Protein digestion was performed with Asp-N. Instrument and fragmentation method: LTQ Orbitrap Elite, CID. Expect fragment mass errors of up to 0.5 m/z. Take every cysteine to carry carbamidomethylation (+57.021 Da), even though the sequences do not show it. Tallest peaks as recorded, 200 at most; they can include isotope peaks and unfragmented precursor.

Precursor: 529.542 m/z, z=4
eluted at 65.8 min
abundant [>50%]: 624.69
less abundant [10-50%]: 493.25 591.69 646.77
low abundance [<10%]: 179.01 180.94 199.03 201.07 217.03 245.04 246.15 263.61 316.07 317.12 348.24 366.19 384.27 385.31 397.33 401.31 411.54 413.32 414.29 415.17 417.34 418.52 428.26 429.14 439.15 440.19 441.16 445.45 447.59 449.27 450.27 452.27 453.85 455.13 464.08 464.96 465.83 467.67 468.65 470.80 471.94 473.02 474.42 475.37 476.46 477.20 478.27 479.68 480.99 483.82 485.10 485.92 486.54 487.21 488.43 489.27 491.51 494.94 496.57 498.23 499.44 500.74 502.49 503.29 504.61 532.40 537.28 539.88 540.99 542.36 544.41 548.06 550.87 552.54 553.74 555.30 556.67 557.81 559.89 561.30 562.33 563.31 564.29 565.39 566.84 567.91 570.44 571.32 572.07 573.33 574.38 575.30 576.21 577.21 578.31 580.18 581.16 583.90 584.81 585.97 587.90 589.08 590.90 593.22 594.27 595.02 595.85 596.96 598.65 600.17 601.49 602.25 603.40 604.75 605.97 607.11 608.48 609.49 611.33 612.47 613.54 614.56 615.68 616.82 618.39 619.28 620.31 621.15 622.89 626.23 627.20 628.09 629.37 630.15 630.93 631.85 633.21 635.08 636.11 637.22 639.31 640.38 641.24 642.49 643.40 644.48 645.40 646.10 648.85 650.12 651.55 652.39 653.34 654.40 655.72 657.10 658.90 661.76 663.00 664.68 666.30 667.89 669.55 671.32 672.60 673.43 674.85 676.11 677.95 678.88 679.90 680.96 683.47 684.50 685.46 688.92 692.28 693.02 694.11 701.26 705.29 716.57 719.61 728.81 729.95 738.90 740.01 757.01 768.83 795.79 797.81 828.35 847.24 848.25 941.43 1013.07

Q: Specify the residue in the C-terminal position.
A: C (cysteine).

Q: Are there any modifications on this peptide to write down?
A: Negative.

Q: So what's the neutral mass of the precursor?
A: Take the m/z, subtract 1.00728, multiply what remains by 4, and you get 2114.139 Da.

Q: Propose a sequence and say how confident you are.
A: DEVARISGLAKAHKIPLHC
Est. probability: 95%
Other contenders: none close

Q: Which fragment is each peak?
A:
a2+	217.03
b2+	245.04
b14+++	493.25
y9++	552.54
y10++	587.90
y16+++	591.69
y17+++	624.69
y5+	639.31
b18+++	646.77
y13++	716.57